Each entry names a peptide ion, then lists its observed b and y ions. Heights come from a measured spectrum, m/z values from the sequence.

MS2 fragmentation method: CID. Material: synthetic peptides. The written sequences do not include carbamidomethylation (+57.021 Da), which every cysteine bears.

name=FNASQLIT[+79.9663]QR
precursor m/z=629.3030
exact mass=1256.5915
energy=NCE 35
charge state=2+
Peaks
262.119[23] = b_2 | 303.178[21] = y_2 | 333.156[18] = b_3 | 355.683[3] = y_5++ | 419.713[10] = y_6++ | 420.188[16] = b_4 |
463.229[7] = y_7++ | 484.192[100] = y_3 | 498.747[42] = y_8++ | 548.246[27] = b_5 | 555.769[12] = y_9++ | 597.276[95] = y_4 |
661.330[14] = b_6 | 710.360[41] = y_5 | 774.414[44] = b_7 | 838.418[5] = y_6 | 925.450[30] = y_7 | 955.428[3] = b_8 |
996.487[40] = y_8 | 1083.487[8] = b_9 | 1110.530[4] = y_9
END

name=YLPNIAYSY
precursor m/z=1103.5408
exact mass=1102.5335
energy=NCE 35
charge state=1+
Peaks
488.250[3] = b_4 | 601.334[14] = b_5 | 616.298[2] = y_5 | 672.372[24] = b_6 | 827.393[100] = y_7 | 835.435[46] = b_7 |
922.467[27] = b_8
END

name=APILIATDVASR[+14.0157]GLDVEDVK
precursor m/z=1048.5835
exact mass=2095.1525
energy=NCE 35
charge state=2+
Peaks
361.208[5] = y_3 | 395.265[6] = b_4 | 490.251[9] = y_4 | 508.349[13] = b_5 | 579.386[6] = b_6 | 589.319[45] = y_5 |
601.822[1] = y_11++ | 611.861[3] = b_12++ | 640.372[9] = b_13++ | 680.434[3] = b_7 | 696.914[6] = b_14++ | 704.346[9] = y_6 |
754.428[17] = b_15++ | 759.394[3] = y_14++ | 795.461[25] = b_8 | 803.962[14] = b_16++ | 817.430[2] = y_7 | 851.455[4] = y_16++ |
868.483[6] = b_17++ | 874.452[14] = y_8 | 894.529[8] = b_9 | 907.997[20] = y_17++ | 925.997[20] = b_18++ | 964.539[7] = y_18++ |
965.567[10] = b_10 | 975.531[4] = b_19++ | 1013.065[5] = y_19++ | 1052.599[1] = b_11 | 1131.600[10] = y_10 | 1202.638[11] = y_11 |
1222.715[21] = b_12 | 1279.737[6] = b_13 | 1301.706[45] = y_12 | 1392.821[33] = b_14 | 1416.733[12] = y_13 | 1507.848[100] = b_15 |
1517.781[15] = y_14 | 1588.818[26] = y_15 | 1606.916[20] = b_16 | 1701.902[8] = y_16 | 1735.959[25] = b_17 | 1814.986[2] = y_17 |
1850.986[62] = b_18 | 1950.054[5] = b_19
END

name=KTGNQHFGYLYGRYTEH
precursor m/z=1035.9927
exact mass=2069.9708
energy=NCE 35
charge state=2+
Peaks
386.167[1] = y_3 | 401.214[1] = b_4 | 529.273[2] = b_5 | 549.230[3] = y_4 | 666.332[7] = b_6 | 705.331[2] = y_5 |
762.353[17] = y_6 | 771.860[2] = y_12++ | 813.400[10] = b_7 | 835.889[2] = y_13++ | 843.413[4] = b_14++ | 870.422[3] = b_8 |
892.911[4] = y_14++ | 893.937[15] = b_15++ | 921.421[21] = y_15++ | 925.416[13] = y_7 | 958.458[100] = b_16++ | 971.945[42] = y_16++ |
1038.500[2] = y_8 | 1146.569[7] = b_10 | 1201.564[5] = y_9 | 1258.585[25] = y_10 | 1309.632[10] = b_11 | 1366.654[2] = b_12 |
1405.654[19] = y_11 | 1522.755[2] = b_13 | 1542.712[9] = y_12 | 1670.771[2] = y_13 | 1685.818[1] = b_14 | 1915.909[2] = b_16
END

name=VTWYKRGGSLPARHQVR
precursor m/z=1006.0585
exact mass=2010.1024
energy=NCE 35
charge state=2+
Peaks
539.305[12] = y_4 | 834.462[18] = b_6 | 863.496[6] = y_7 | 869.468[12] = b_15++ | 891.484[12] = b_7 | 906.000[24] = y_15++ |
919.003[65] = b_16++ | 948.505[6] = b_8 | 976.580[100] = y_8 | 1177.655[18] = y_11
END

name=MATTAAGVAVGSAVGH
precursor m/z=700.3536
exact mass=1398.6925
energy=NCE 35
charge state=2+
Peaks
203.085[2] = b_2 | 213.098[6] = y_2 | 304.133[3] = b_3 | 312.167[12] = y_3 | 349.185[2] = y_8++ | 383.204[14] = y_4 |
398.719[5] = y_9++ | 405.180[6] = b_4 | 470.236[46] = y_5 | 476.217[13] = b_5 | 498.267[1] = y_12++ | 527.257[100] = y_6 |
547.254[24] = b_6 | 548.791[6] = y_13++ | 599.315[9] = y_14++ | 604.276[9] = b_7 | 626.326[70] = y_7 | 634.833[8] = y_15++ |
703.344[1] = b_8 | 774.381[28] = b_9 | 796.431[26] = y_9 | 853.453[92] = y_10 | 873.450[35] = b_10 | 924.490[61] = y_11 |
930.471[31] = b_11 | 995.527[15] = y_12 | 1017.503[10] = b_12 | 1088.541[4] = b_13 | 1096.575[9] = y_13 | 1187.609[11] = b_14 |
1197.622[3] = y_14 | 1244.630[4] = b_15 | 1268.659[1] = y_15
END

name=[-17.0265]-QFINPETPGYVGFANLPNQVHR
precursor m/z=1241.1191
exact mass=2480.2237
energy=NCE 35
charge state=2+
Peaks
486.235[4] = b_4 | 539.305[1] = y_4 | 583.287[3] = b_5 | 626.831[1] = y_11++ | 712.330[4] = b_6 | 750.401[50] = y_6 |
757.897[1] = y_13++ | 786.408[2] = y_14++ | 813.378[13] = b_7 | 834.934[35] = y_15++ | 863.485[14] = y_7 | 885.458[21] = y_16++ |
949.979[2] = y_17++ | 967.452[4] = b_9 | 977.528[16] = y_8 | 998.505[53] = y_18++ | 1048.565[20] = y_9 | 1055.527[8] = y_19++ |
1112.069[3] = y_20++ | 1130.515[3] = b_10 | 1185.603[4] = y_21++ | 1195.633[13] = y_10 | 1252.655[44] = y_11 | 1351.723[19] = y_12 |
1514.786[4] = y_13 | 1571.808[6] = y_14 | 1668.860[100] = y_15 | 1731.838[8] = b_16 | 1769.908[13] = y_16 | 1898.951[2] = y_17 |
1996.004[2] = y_18
END